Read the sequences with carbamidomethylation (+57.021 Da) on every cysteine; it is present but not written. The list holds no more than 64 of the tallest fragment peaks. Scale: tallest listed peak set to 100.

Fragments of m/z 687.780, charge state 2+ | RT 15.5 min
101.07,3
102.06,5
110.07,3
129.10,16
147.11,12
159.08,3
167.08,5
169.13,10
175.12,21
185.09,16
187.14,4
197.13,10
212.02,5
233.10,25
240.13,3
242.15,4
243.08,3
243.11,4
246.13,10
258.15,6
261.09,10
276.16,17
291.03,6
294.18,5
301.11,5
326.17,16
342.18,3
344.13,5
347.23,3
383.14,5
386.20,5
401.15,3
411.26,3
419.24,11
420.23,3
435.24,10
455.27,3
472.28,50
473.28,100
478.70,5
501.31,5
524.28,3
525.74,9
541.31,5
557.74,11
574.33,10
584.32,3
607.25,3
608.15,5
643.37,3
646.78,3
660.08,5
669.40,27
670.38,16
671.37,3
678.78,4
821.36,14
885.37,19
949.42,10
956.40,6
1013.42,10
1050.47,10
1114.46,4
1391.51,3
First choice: EMTGAGMM[+15.9949]DCKK
Reliability: 0.60
Other candidates: EMTGAGM[+15.9949]MDCKK (0.40)
Annotation (best match):
101.07,3 = n/a
102.06,5 = a(1)
110.07,3 = n/a
129.10,16 = y(1)-H2O
147.11,12 = y(1)
159.08,3 = n/a
167.08,5 = n/a
169.13,10 = n/a
175.12,21 = n/a
185.09,16 = n/a
187.14,4 = n/a
197.13,10 = n/a
212.02,5 = n/a
233.10,25 = a(2)
240.13,3 = n/a
242.15,4 = n/a
243.08,3 = b(2)-H2O
243.11,4 = n/a
246.13,10 = n/a
258.15,6 = n/a
261.09,10 = b(2)
276.16,17 = n/a
291.03,6 = n/a
294.18,5 = n/a
301.11,5 = n/a
326.17,16 = n/a
342.18,3 = n/a
344.13,5 = b(3)-H2O
347.23,3 = n/a
383.14,5 = n/a
386.20,5 = n/a
401.15,3 = b(4)-H2O
411.26,3 = n/a
419.24,11 = n/a
420.23,3 = n/a
435.24,10 = y(3)
455.27,3 = n/a
472.28,50 = n/a
473.28,100 = n/a
478.70,5 = y(8)++
501.31,5 = n/a
524.28,3 = n/a
525.74,9 = y(10)-CH4SO++
541.31,5 = n/a
557.74,11 = y(10)++
574.33,10 = n/a
584.32,3 = n/a
607.25,3 = n/a
608.15,5 = n/a
643.37,3 = n/a
646.78,3 = n/a
660.08,5 = n/a
669.40,27 = n/a
670.38,16 = n/a
671.37,3 = n/a
678.78,4 = precursor-H2O++
821.36,14 = n/a
885.37,19 = y(7)
949.42,10 = y(9)-CH4SO
956.40,6 = y(8)
1013.42,10 = y(9)
1050.47,10 = y(10)-CH4SO
1114.46,4 = y(10)
1391.51,3 = n/a

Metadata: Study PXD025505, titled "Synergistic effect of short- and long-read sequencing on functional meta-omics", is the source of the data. Experimental condition: organism: human gut metagenome; material: feces; clinical group: healthy; extract: protein fraction from sequential DNA/RNA/protein extraction, in-gel tryptic digest. The digestion used trypsin. Spectra from Q Exactive HF.